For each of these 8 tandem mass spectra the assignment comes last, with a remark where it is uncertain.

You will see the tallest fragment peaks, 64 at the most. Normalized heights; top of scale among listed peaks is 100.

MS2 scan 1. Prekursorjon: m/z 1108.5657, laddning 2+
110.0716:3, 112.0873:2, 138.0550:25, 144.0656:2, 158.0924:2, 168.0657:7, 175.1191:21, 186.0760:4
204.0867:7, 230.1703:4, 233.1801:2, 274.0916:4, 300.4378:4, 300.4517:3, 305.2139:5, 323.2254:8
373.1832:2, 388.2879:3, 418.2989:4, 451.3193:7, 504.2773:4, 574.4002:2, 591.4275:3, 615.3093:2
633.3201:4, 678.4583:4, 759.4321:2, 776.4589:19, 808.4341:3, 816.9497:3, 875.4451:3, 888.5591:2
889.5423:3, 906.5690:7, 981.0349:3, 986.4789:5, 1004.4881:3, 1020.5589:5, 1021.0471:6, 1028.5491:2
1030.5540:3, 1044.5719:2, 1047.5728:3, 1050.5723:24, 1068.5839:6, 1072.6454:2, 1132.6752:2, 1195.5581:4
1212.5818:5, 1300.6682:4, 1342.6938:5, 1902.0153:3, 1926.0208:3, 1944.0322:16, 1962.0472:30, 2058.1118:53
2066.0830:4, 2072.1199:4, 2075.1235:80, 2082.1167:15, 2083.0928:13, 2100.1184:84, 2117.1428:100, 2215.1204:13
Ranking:
1. (tmtpro)-LRSDLS(ph)RELEEISER | probable
Modifications: a TMTpro tag on the N-terminus and phosphorylation on S6 | Elemental formula: C83[13C]7H156N25[15N]2O35P | Precursor neutral mass: 2215.117 Da | Order not shown by the fragments: S3-D4, S6-R7, L9-E10, I12-E14
Ion assignments:
110.0716:3 ?, 112.0873:2 immonium R-NH3, 138.0550:25 ?, 144.0656:2 ?, 158.0924:2 y1-NH3, 168.0657:7 ?, 175.1191:21 y1, 186.0760:4 ?
204.0867:7 ?, 230.1703:4 ?, 233.1801:2 ?, 274.0916:4 ?, 300.4378:4 ?, 300.4517:3 ?, 305.2139:5 cleaved tag, 323.2254:8 ?
373.1832:2 y3-H2O, 388.2879:3 ?, 418.2989:4 b1, 451.3193:7 ?, 504.2773:4 y4, 574.4002:2 b2, 591.4275:3 ?, 615.3093:2 y5-H2O
633.3201:4 y5, 678.4583:4 ?, 759.4321:2 b4-NH3, 776.4589:19 b4, 808.4341:3 ?, 816.9497:3 ?, 875.4451:3 y7, 888.5591:2 ?
889.5423:3 b5, 906.5690:7 ?, 981.0349:3 ?, 986.4789:5 y8-H2O, 1004.4881:3 y8, 1020.5589:5 ?, 1021.0471:6 ?, 1028.5491:2 ?
1030.5540:3 ?, 1044.5719:2 ?, 1047.5728:3 ?, 1050.5723:24 ?, 1068.5839:6 ?, 1072.6454:2 ?, 1132.6752:2 ?, 1195.5581:4 ?
1212.5818:5 ?, 1300.6682:4 ?, 1342.6938:5 y11-H3PO4, 1902.0153:3 ?, 1926.0208:3 ?, 1944.0322:16 b14-H3PO4, 1962.0472:30 ?, 2058.1118:53 ?
2066.0830:4 ?, 2072.1199:4 ?, 2075.1235:80 ?, 2082.1167:15 ?, 2083.0928:13 ?, 2100.1184:84 ?, 2117.1428:100 ?, 2215.1204:13 ?

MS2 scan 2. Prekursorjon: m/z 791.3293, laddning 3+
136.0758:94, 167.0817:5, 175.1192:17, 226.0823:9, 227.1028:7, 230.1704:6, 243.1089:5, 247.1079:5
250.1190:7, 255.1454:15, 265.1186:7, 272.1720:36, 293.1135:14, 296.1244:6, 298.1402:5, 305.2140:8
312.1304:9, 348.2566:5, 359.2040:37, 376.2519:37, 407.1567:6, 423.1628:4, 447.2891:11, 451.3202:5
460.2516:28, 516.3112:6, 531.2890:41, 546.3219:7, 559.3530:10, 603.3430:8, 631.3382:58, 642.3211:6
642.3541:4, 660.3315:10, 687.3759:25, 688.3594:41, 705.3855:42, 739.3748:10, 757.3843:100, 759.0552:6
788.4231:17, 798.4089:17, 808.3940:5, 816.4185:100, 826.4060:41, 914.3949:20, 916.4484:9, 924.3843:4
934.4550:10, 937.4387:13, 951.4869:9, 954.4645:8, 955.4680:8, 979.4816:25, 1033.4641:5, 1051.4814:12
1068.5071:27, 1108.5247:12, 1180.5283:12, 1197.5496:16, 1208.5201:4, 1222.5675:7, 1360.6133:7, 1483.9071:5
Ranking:
1. (tmtpro)-AAS(ph)DGQYENQS(ph)PEATSPR | secure
Modifications: a TMTpro tag on the N-terminus, phosphorylation on S3 and phosphorylation on S11 | Elemental formula: C85[13C]7H145N25[15N]2O42P2 | Taxon: Homo sapiens | Precursor neutral mass: 2370.966 Da | Order not shown by the fragments: S3-Q6, Y7-Q10
Ion assignments:
136.0758:94 immonium Y, 167.0817:5 ?, 175.1192:17 y1, 226.0823:9 ?, 227.1028:7 internal-PE, 230.1704:6 ?, 243.1089:5 internal-NQ, 247.1079:5 ?
250.1190:7 ?, 255.1454:15 y2-NH3, 265.1186:7 internal-YE-CO, 272.1720:36 y2, 293.1135:14 internal-YE, 296.1244:6 ?, 298.1402:5 internal-PEA, 305.2140:8 cleaved tag
312.1304:9 ?, 348.2566:5 a1, 359.2040:37 y3, 376.2519:37 b1, 407.1567:6 internal-YEN, 423.1628:4 ?, 447.2891:11 b2, 451.3202:5 ?
460.2516:28 y4, 516.3112:6 b3-H3PO4, 531.2890:41 y5, 546.3219:7 ?, 559.3530:10 ?, 603.3430:8 ?, 631.3382:58 b4-H3PO4, 642.3211:6 y6-H2O
642.3541:4 ?, 660.3315:10 y6, 687.3759:25 ?, 688.3594:41 b5-H3PO4, 705.3855:42 ?, 739.3748:10 y7-H2O, 757.3843:100 y7, 759.0552:6 ?
788.4231:17 ?, 798.4089:17 ?, 808.3940:5 ?, 816.4185:100 b6-H3PO4, 826.4060:41 y8-H3PO4, 914.3949:20 b6, 916.4484:9 ?, 924.3843:4 y8
934.4550:10 ?, 937.4387:13 ?, 951.4869:9 ?, 954.4645:8 y9-H3PO4, 955.4680:8 y9-H3PO4+i, 979.4816:25 b7-H3PO4, 1033.4641:5 ?, 1051.4814:12 ?
1068.5071:27 y10-H3PO4, 1108.5247:12 b8-H3PO4, 1180.5283:12 ?, 1197.5496:16 y11-H3PO4, 1208.5201:4 ?, 1222.5675:7 b9-H3PO4, 1360.6133:7 y12-H3PO4, 1483.9071:5 ?

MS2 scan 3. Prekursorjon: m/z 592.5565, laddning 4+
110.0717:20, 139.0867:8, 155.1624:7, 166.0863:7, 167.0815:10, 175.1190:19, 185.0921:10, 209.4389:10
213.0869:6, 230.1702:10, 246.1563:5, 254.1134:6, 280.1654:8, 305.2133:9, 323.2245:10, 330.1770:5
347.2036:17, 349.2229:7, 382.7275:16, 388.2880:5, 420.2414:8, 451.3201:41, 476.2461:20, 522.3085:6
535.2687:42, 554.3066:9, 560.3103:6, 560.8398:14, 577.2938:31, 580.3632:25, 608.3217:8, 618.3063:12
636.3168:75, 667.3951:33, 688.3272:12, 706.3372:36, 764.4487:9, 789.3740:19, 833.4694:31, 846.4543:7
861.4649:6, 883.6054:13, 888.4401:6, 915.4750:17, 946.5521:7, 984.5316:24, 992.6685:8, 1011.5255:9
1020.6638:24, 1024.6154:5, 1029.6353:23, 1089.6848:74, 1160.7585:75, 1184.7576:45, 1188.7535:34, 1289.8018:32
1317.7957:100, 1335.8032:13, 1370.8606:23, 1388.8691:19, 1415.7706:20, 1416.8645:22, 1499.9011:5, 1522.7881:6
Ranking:
1. (tmtpro)-LVRPLHS(ph)VEVM(ox)ETETAR | secure
Modifications: a TMTpro tag on the N-terminus, phosphorylation on S7 and oxidation on M11 | Elemental formula: C92[13C]7H169N26[15N]2O34PS | Taxon: Homo sapiens | Precursor neutral mass: 2366.197 Da | Order not shown by the fragments: L1-L5, S7-E9, V10-M11
Ion assignments:
110.0717:20 immonium H, 139.0867:8 ?, 155.1624:7 ?, 166.0863:7 ?, 167.0815:10 ?, 175.1190:19 y1, 185.0921:10 ?, 209.4389:10 ?
213.0869:6 ?, 230.1702:10 ?, 246.1563:5 y2, 254.1134:6 ?, 280.1654:8 ?, 305.2133:9 cleaved tag, 323.2245:10 ?, 330.1770:5 y3-NH3
347.2036:17 y3, 349.2229:7 ?, 382.7275:16 ?, 388.2880:5 ?, 420.2414:8 ?, 451.3201:41 ?, 476.2461:20 y4, 522.3085:6 ?
535.2687:42 ?, 554.3066:9 ?, 560.3103:6 ?, 560.8398:14 ?, 577.2938:31 y5, 580.3632:25 ?, 608.3217:8 ?, 618.3063:12 ?
636.3168:75 ?, 667.3951:33 ?, 688.3272:12 y6-H2O, 706.3372:36 y6, 764.4487:9 ?, 789.3740:19 y7-CH4SO, 833.4694:31 ?, 846.4543:7 ?
861.4649:6 ?, 883.6054:13 b5, 888.4401:6 y8-CH4SO, 915.4750:17 ?, 946.5521:7 ?, 984.5316:24 ?, 992.6685:8 a6, 1011.5255:9 ?
1020.6638:24 b6, 1024.6154:5 ?, 1029.6353:23 ?, 1089.6848:74 b7-H3PO4, 1160.7585:75 ?, 1184.7576:45 ?, 1188.7535:34 b8-H3PO4, 1289.8018:32 ?
1317.7957:100 b9-H3PO4, 1335.8032:13 ?, 1370.8606:23 ?, 1388.8691:19 ?, 1415.7706:20 b9, 1416.8645:22 b10-H3PO4, 1499.9011:5 ?, 1522.7881:6 ?

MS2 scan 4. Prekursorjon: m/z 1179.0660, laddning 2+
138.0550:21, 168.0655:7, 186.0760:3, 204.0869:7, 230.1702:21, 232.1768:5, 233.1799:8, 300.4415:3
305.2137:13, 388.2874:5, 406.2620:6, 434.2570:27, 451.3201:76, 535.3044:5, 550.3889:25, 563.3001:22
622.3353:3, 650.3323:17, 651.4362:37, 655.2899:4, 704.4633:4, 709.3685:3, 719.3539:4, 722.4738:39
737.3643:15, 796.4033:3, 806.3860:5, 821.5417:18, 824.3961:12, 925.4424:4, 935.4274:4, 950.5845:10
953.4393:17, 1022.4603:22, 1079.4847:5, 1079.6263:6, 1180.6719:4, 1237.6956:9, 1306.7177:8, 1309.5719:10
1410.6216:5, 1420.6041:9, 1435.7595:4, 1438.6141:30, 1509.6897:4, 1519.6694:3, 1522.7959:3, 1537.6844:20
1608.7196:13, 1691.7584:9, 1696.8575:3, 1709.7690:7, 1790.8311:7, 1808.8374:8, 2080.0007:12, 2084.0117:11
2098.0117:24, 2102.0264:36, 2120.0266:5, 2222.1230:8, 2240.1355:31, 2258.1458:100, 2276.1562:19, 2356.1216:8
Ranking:
1. (tmtpro)-EESSSES(ph)GTEEVATVK(tmtpro) | secure
Modifications: a TMTpro tag on the N-terminus, phosphorylation on S7 and a TMTpro tag on K16 | Elemental formula: C82[13C]14H160N19[15N]4O42P | Taxon: Homo sapiens | Precursor neutral mass: 2356.117 Da | Order not shown by the fragments: none
Ion assignments:
138.0550:21 ?, 168.0655:7 ?, 186.0760:3 ?, 204.0869:7 ?, 230.1702:21 ?, 232.1768:5 ?, 233.1799:8 ?, 300.4415:3 ?
305.2137:13 cleaved tag, 388.2874:5 ?, 406.2620:6 a1, 434.2570:27 b1, 451.3201:76 y1, 535.3044:5 a2, 550.3889:25 y2, 563.3001:22 b2
622.3353:3 a3, 650.3323:17 b3, 651.4362:37 y3, 655.2899:4 ?, 704.4633:4 y4-H2O, 709.3685:3 a4, 719.3539:4 b4-H2O, 722.4738:39 y4
737.3643:15 b4, 796.4033:3 a5, 806.3860:5 b5-H2O, 821.5417:18 y5, 824.3961:12 b5, 925.4424:4 a6, 935.4274:4 b6-H2O, 950.5845:10 y6
953.4393:17 b6, 1022.4603:22 b7-H3PO4, 1079.4847:5 b8-H3PO4, 1079.6263:6 y7, 1180.6719:4 y8, 1237.6956:9 y9, 1306.7177:8 y10-H3PO4, 1309.5719:10 b10-H3PO4
1410.6216:5 ?, 1420.6041:9 ?, 1435.7595:4 y11-H3PO4, 1438.6141:30 b11-H3PO4, 1509.6897:4 ?, 1519.6694:3 ?, 1522.7959:3 y12-H3PO4, 1537.6844:20 b12-H3PO4
1608.7196:13 b13-H3PO4, 1691.7584:9 ?, 1696.8575:3 y14-H3PO4, 1709.7690:7 b14-H3PO4, 1790.8311:7 ?, 1808.8374:8 b15-H3PO4, 2080.0007:12 ?, 2084.0117:11 ?
2098.0117:24 ?, 2102.0264:36 ?, 2120.0266:5 ?, 2222.1230:8 ?, 2240.1355:31 ?, 2258.1458:100 ?, 2276.1562:19 ?, 2356.1216:8 ?

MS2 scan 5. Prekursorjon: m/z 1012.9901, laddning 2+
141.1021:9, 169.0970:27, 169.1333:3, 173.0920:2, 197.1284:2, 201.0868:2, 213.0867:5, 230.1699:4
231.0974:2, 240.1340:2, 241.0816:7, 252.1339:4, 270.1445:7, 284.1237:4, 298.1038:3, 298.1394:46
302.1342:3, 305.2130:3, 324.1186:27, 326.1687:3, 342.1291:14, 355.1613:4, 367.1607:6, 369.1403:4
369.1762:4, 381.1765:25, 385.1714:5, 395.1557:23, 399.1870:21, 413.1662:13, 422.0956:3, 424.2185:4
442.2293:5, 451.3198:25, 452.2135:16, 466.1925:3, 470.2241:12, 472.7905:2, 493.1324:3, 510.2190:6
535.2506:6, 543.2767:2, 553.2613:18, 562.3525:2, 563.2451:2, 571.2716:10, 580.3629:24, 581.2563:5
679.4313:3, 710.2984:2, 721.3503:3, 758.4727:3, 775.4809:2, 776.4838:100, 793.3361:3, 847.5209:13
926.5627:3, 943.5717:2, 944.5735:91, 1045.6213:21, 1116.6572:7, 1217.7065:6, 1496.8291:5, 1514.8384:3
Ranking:
1. (ac)-S(ph)ETAPAETATPAPVEK(tmtpro) | favoured
2. (ac)-SET(ph)APAETATPAPVEK(tmtpro) | outside chance
Taxon: Homo sapiens | Precursor neutral mass: 2023.966 Da
Ion assignments for the leading candidate:
141.1021:9 internal-AP-CO, 169.0970:27 internal-AP, 169.1333:3 internal-PV-CO, 173.0920:2 internal-TA, 197.1284:2 internal-PV, 201.0868:2 internal-AE, 213.0867:5 internal-ET-H2O, 230.1699:4 ?
231.0974:2 internal-ET, 240.1340:2 internal-APA, 241.0816:7 b2-H3PO4, 252.1339:4 internal-TAP-H2O, 270.1445:7 internal-TAP, 284.1237:4 internal-ETA-H2O, 298.1038:3 ?, 298.1394:46 internal-PAE
302.1342:3 internal-ETA, 305.2130:3 cleaved tag, 324.1186:27 ?, 326.1687:3 internal-PVE, 342.1291:14 b3-H3PO4, 355.1613:4 ?, 367.1607:6 ?, 369.1403:4 ?
369.1762:4 internal-APAE, 381.1765:25 ?, 385.1714:5 ?, 395.1557:23 ?, 399.1870:21 internal-ETAP, 413.1662:13 b4-H3PO4, 422.0956:3 b3-H2O, 424.2185:4 ?
442.2293:5 ?, 451.3198:25 y1, 452.2135:16 ?, 466.1925:3 ?, 470.2241:12 internal-PAETA, 472.7905:2 ?, 493.1324:3 b4-H2O, 510.2190:6 b5-H3PO4
535.2506:6 ?, 543.2767:2 ?, 553.2613:18 ?, 562.3525:2 y2-H2O, 563.2451:2 ?, 571.2716:10 internal-PAETAT, 580.3629:24 y2, 581.2563:5 b6-H3PO4
679.4313:3 y3, 710.2984:2 b7-H3PO4, 721.3503:3 ?, 758.4727:3 y4-H2O, 775.4809:2 ?, 776.4838:100 y4, 793.3361:3 ?, 847.5209:13 y5
926.5627:3 y6-H2O, 943.5717:2 ?, 944.5735:91 y6, 1045.6213:21 y7, 1116.6572:7 y8, 1217.7065:6 y9, 1496.8291:5 y12-H2O, 1514.8384:3 y12

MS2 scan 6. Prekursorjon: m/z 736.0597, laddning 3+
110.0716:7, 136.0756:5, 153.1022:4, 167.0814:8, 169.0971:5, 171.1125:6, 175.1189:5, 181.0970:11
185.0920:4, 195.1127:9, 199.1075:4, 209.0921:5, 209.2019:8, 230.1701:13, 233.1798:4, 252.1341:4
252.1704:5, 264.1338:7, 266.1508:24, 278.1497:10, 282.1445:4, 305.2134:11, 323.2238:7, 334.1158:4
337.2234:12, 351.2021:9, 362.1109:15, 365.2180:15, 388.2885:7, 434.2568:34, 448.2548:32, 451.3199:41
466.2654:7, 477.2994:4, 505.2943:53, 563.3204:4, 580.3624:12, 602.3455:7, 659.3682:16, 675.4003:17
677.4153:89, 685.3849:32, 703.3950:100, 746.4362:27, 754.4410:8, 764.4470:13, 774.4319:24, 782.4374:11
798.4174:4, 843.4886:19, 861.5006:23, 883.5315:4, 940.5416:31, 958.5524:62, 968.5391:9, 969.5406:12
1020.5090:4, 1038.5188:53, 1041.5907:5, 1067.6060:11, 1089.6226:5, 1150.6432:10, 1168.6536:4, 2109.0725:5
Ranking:
1. (tmtpro)-EAPTPPAVT(ph)PPSPEK(tmtpro) | uncertain
2. (tmtpro)-EAPTPPAVTPPS(ph)PEK(tmtpro) | uncertain
Taxon: Homo sapiens | Precursor neutral mass: 2205.157 Da
Ion assignments for the leading candidate:
110.0716:7 ?, 136.0756:5 ?, 153.1022:4 ?, 167.0814:8 internal-PS-H2O, 169.0971:5 internal-AP, 171.1125:6 internal-AV, 175.1189:5 ?, 181.0970:11 internal-PT-H2O
185.0920:4 internal-PS, 195.1127:9 internal-PP, 199.1075:4 internal-PT, 209.0921:5 ?, 209.2019:8 ?, 230.1701:13 ?, 233.1798:4 ?, 252.1341:4 ?
252.1704:5 ?, 264.1338:7 internal-PPS-H2O, 266.1508:24 internal-PPA, 278.1497:10 ?, 282.1445:4 internal-PPS, 305.2134:11 cleaved tag, 323.2238:7 ?, 334.1158:4 ?
337.2234:12 ?, 351.2021:9 ?, 362.1109:15 ?, 365.2180:15 internal-PPAV, 388.2885:7 ?, 434.2568:34 b1, 448.2548:32 ?, 451.3199:41 y1
466.2654:7 ?, 477.2994:4 a2, 505.2943:53 b2, 563.3204:4 internal-PTPPAV, 580.3624:12 y2, 602.3455:7 b3, 659.3682:16 ?, 675.4003:17 a4
677.4153:89 y3, 685.3849:32 b4-H2O, 703.3950:100 b4, 746.4362:27 y4-H2O, 754.4410:8 ?, 764.4470:13 y4, 774.4319:24 ?, 782.4374:11 b5-H2O
798.4174:4 ?, 843.4886:19 y5-H2O, 861.5006:23 y5, 883.5315:4 ?, 940.5416:31 y6-H2O, 958.5524:62 y6, 968.5391:9 b7, 969.5406:12 ?
1020.5090:4 ?, 1038.5188:53 ?, 1041.5907:5 y7-H3PO4, 1067.6060:11 b8, 1089.6226:5 ?, 1150.6432:10 b9-H3PO4, 1168.6536:4 ?, 2109.0725:5 ?

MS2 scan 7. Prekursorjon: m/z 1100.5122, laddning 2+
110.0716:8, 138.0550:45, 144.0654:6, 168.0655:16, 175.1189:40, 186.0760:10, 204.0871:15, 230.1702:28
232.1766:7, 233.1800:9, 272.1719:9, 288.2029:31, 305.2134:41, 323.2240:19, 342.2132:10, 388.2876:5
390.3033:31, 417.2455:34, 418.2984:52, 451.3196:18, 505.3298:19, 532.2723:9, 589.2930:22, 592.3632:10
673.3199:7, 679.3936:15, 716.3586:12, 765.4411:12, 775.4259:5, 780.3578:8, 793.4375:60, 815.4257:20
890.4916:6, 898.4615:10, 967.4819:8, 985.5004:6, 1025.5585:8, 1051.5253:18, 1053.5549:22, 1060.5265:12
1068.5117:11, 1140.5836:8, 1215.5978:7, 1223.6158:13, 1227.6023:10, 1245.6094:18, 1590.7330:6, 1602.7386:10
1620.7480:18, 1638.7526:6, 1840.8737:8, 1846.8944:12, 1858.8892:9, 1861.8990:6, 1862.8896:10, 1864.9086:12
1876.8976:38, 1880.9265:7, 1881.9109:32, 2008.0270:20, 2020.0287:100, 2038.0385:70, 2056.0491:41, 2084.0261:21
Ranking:
1. (tmtpro)-ISSSNPYST(ph)VTM(ox)DELR | probable
2. (tmtpro)-ISSSNPYS(ph)TVTM(ox)DELR | outside chance
Modifications: a TMTpro tag on the N-terminus, phosphorylation on T9 and oxidation on M12 | Elemental formula: C83[13C]7H148N21[15N]2O36PS | Taxon: Homo sapiens | Precursor neutral mass: 2199.010 Da | Order not shown by the fragments: T9-V10, T11-M12
Ion assignments for the leading candidate:
110.0716:8 ?, 138.0550:45 ?, 144.0654:6 ?, 168.0655:16 ?, 175.1189:40 y1, 186.0760:10 ?, 204.0871:15 ?, 230.1702:28 ?
232.1766:7 ?, 233.1800:9 ?, 272.1719:9 ?, 288.2029:31 y2, 305.2134:41 cleaved tag, 323.2240:19 ?, 342.2132:10 ?, 388.2876:5 ?
390.3033:31 a1, 417.2455:34 y3, 418.2984:52 b1, 451.3196:18 ?, 505.3298:19 b2, 532.2723:9 y4, 589.2930:22 ?, 592.3632:10 b3
673.3199:7 ?, 679.3936:15 b4, 716.3586:12 y6-CH4SO, 765.4411:12 a5, 775.4259:5 b5-H2O, 780.3578:8 y6, 793.4375:60 b5, 815.4257:20 y7-CH4SO
890.4916:6 b6, 898.4615:10 ?, 967.4819:8 ?, 985.5004:6 ?, 1025.5585:8 a7, 1051.5253:18 p-H3PO4(2+), 1053.5549:22 b7, 1060.5265:12 ?
1068.5117:11 p-CH4SO(2+), 1140.5836:8 b8, 1215.5978:7 ?, 1223.6158:13 b9-H3PO4, 1227.6023:10 ?, 1245.6094:18 ?, 1590.7330:6 ?, 1602.7386:10 ?
1620.7480:18 ?, 1638.7526:6 ?, 1840.8737:8 ?, 1846.8944:12 ?, 1858.8892:9 ?, 1861.8990:6 ?, 1862.8896:10 ?, 1864.9086:12 ?
1876.8976:38 ?, 1880.9265:7 ?, 1881.9109:32 ?, 2008.0270:20 ?, 2020.0287:100 ?, 2038.0385:70 ?, 2056.0491:41 ?, 2084.0261:21 ?

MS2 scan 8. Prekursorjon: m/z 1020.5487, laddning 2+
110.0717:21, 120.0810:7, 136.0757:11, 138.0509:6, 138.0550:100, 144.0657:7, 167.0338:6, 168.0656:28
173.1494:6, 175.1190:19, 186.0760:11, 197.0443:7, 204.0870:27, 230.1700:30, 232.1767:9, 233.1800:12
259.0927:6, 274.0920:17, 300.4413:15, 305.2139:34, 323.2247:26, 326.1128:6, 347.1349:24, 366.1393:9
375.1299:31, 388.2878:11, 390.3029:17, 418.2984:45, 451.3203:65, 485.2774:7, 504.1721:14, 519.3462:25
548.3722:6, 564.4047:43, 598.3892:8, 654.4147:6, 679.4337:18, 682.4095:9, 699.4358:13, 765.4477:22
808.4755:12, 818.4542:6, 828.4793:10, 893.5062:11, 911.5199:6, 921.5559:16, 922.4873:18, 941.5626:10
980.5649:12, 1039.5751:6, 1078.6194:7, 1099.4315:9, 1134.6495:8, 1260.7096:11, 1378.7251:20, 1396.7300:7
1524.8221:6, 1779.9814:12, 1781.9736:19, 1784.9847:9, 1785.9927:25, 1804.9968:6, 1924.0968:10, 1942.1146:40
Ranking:
1. (tmtpro)-LTYT(ph)QQLEDLK(tmtpro) | secure
Modifications: a TMTpro tag on the N-terminus, phosphorylation on T4 and a TMTpro tag on K11 | Elemental formula: C76[13C]14H149N16[15N]4O30P | Taxon: Homo sapiens | Precursor neutral mass: 2039.083 Da | Order not shown by the fragments: T4-Q6
Ion assignments:
110.0717:21 ?, 120.0810:7 ?, 136.0757:11 immonium Y, 138.0509:6 ?, 138.0550:100 ?, 144.0657:7 ?, 167.0338:6 ?, 168.0656:28 ?
173.1494:6 ?, 175.1190:19 ?, 186.0760:11 ?, 197.0443:7 ?, 204.0870:27 ?, 230.1700:30 ?, 232.1767:9 ?, 233.1800:12 ?
259.0927:6 ?, 274.0920:17 ?, 300.4413:15 ?, 305.2139:34 cleaved tag, 323.2247:26 ?, 326.1128:6 ?, 347.1349:24 ?, 366.1393:9 ?
375.1299:31 ?, 388.2878:11 ?, 390.3029:17 a1, 418.2984:45 b1, 451.3203:65 y1, 485.2774:7 ?, 504.1721:14 ?, 519.3462:25 b2
548.3722:6 ?, 564.4047:43 y2, 598.3892:8 ?, 654.4147:6 a3, 679.4337:18 y3, 682.4095:9 b3, 699.4358:13 ?, 765.4477:22 b4-H3PO4
808.4755:12 y4, 818.4542:6 ?, 828.4793:10 ?, 893.5062:11 b5-H3PO4, 911.5199:6 ?, 921.5559:16 y5, 922.4873:18 ?, 941.5626:10 ?
980.5649:12 ?, 1039.5751:6 ?, 1078.6194:7 ?, 1099.4315:9 ?, 1134.6495:8 b7-H3PO4, 1260.7096:11 y8-H3PO4, 1378.7251:20 b9-H3PO4, 1396.7300:7 ?
1524.8221:6 y10-H3PO4, 1779.9814:12 ?, 1781.9736:19 ?, 1784.9847:9 ?, 1785.9927:25 ?, 1804.9968:6 ?, 1924.0968:10 ?, 1942.1146:40 ?

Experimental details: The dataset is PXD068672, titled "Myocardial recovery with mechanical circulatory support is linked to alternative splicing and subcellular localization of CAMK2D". Sample: Homo sapiens. Peptides were generated by digestion with trypsin. Instrument for these spectra: Q Exactive HF-X. Peaks come from MaxQuant's processed lists, in which most multiply charged fragments are given as 1+.